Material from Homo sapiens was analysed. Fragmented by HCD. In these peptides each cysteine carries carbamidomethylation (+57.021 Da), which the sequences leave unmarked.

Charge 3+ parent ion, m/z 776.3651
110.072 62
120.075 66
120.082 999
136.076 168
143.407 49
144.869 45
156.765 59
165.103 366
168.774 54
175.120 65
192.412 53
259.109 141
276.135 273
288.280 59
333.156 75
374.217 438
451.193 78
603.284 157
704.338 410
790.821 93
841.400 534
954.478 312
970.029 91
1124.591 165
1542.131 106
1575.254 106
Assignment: FQGYQYATEDGLIHTNDQAR
How sure: 90%
Elemental formula: C101H147N29O35; Calculated mass: 2326.0614 Da; Share of listed intensity explained: 76%
Peak annotations: 110.072 (immonium H); 120.082 (immonium F); 136.076 (immonium Y); 175.120 (y(1)); 259.109 (b(2)-NH3); 276.135 (b(2)); 333.156 (b(3)); 374.217 (y(3)); 603.284 (y(5)); 704.338 (y(6)); 841.400 (y(7)); 954.478 (y(8)); 1124.591 (y(10))